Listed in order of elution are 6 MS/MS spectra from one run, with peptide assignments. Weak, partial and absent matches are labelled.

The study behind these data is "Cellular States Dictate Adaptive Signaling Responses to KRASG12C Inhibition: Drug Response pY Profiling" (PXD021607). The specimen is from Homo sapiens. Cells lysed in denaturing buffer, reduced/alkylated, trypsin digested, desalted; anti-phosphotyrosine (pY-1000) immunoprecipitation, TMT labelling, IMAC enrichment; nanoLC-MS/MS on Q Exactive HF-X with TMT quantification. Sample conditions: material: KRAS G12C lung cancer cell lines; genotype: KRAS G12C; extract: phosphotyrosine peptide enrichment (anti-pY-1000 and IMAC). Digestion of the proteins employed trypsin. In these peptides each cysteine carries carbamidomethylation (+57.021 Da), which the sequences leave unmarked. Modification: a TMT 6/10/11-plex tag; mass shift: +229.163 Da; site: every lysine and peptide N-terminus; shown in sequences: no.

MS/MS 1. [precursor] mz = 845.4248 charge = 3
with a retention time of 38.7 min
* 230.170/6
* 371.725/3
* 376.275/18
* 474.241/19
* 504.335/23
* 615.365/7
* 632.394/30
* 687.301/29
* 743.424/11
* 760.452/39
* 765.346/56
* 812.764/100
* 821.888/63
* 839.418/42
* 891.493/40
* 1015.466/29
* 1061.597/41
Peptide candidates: {"EDSARVY(+79.97)ENVGLMQQQK with an M+1 precursor": "98%"}
Formula: C99[13C]8H176N27[15N]2O37PS
Matched intensity: 81%
Bonds covered: 9 of 16
Assignments: 376.275 is y1, 504.335 is y2, 632.394 is y3, 760.452 is y4, 891.493 is y5, 1061.597 is y7, 474.241 is b2, 687.301 is b9²⁺, 765.346 is b11²⁺, 821.888 is b12²⁺, 1015.466 is b15²⁺, 615.365 is y3-NH3, 743.424 is y4-NH3, 839.418 is parent-NH3³⁺, 230.170 is tag ion

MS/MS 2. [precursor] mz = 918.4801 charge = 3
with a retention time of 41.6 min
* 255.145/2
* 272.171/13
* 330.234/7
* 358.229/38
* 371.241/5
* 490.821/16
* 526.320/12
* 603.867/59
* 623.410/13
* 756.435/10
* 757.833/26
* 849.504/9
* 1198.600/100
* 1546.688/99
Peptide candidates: {"QPAPKPEPSFSEY(+79.97)ASVQVPR with an M+1 precursor": "85%"}
Formula: C116[13C]8H193N28[15N]2O38P
Matched intensity: 69%
Bonds covered: 7 of 19
Assignments: 272.171 is y2, 371.241 is y3, 756.435 is y7, 1546.688 is y13, 358.229 is b1, 526.320 is b3, 490.821 is b5²⁺, 603.867 is b7²⁺, 255.145 is y2-NH3, 330.234 is a1, 623.410 is int(PAPK), 849.504 is int(PAPKPE)

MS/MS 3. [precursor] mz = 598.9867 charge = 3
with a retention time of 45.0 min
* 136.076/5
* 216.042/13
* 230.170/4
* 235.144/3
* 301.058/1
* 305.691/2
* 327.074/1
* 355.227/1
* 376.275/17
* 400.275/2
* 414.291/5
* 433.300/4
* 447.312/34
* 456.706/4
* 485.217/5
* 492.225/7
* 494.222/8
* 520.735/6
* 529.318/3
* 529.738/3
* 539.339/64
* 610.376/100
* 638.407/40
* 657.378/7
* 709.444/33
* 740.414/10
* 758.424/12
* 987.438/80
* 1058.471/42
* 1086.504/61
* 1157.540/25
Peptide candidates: {"IGEGTY(+79.97)GVVYKA": "90%", "IGEGT(+79.97)YGVVYKA": "10%"}
The doubt is over which residue is modified.
Formula: C74[13C]8H130N15[15N]2O25P
Matched intensity: 56%
Bonds covered: 6 of 11
Assignments, assuming the first: 447.312 is y2, 610.376 is y3, 305.691 is y3²⁺, 709.444 is y4, 355.227 is y4²⁺, 400.275 is b2, 529.318 is b3, 987.438 is b7, 1086.504 is b8, 301.058 is int(Y(+79.97)G), 136.076 is imm. Y, 216.042 is imm. Y(ph), 230.170 is tag ion

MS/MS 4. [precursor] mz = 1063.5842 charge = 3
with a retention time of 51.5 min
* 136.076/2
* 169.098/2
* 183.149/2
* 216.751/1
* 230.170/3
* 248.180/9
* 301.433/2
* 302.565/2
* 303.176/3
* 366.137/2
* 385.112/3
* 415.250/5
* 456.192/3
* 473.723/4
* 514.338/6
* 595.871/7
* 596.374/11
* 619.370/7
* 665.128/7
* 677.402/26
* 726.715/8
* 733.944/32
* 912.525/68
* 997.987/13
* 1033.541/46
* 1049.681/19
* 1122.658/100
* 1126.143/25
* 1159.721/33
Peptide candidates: {"KLAQQYYLVY(+79.97)QEPIPTAQLVQR with an M+1 precursor": "90%"}
Formula: C139[13C]8H234N33[15N]2O41P
Matched intensity: 68%
Bonds covered: 7 of 21
Assignments: 303.176 is y2, 912.525 is y8, 1122.658 is y10, 514.338 is b5²⁺, 595.871 is b6²⁺, 677.402 is b7²⁺, 733.944 is b8²⁺, 1033.541 is b12²⁺, 456.192 is int(LVY(+79.97)), 136.076 is imm. Y, 230.170 is tag ion, 596.374 is b6²⁺ isotope

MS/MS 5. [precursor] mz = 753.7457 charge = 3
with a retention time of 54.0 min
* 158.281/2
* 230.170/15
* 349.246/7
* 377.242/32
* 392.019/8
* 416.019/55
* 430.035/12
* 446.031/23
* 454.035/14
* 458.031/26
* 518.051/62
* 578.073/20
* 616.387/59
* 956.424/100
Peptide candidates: {"FPIKWTAPEAALY(+79.97)GR with an M+1 precursor": "60%"}
Assignments: 956.424 is y8, 377.242 is b1, 616.387 is b6²⁺, 349.246 is a1, 230.170 is tag ion

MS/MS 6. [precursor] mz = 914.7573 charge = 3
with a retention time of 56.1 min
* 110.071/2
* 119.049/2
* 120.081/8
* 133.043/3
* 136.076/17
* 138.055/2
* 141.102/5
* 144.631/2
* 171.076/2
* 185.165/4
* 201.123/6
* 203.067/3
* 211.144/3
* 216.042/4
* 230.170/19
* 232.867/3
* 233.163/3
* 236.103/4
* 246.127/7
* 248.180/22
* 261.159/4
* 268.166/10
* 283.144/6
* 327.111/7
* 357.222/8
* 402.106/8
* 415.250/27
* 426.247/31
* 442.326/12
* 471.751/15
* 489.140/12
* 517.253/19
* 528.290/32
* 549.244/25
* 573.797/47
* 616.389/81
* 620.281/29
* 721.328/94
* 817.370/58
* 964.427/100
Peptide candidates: {"LVSSPCCIVTSTY(+79.97)GWTANMER with an M+1 precursor": "40%", "LVSSPCCIVTS(+79.97)TYGWTANMER with an M+1 precursor": "20%", "LVSSPCCIVT(+79.97)STYGWTANMER with an M+1 precursor": "15%", "LVSSPCCIVTST(+79.97)YGWTANMER with an M+1 precursor": "10%"}
The doubt is over which residue is modified.
Assignments, assuming the first: 549.244 is y4, 620.281 is y5, 721.328 is y6, 964.427 is y8, 442.326 is b2, 616.389 is b4, 201.123 is int(VT), 402.106 is int(TY(+79.97)G), 489.140 is int(STY(+79.97)G), 133.043 is imm. C(cam), 136.076 is imm. Y, 216.042 is imm. Y(ph), 230.170 is tag ion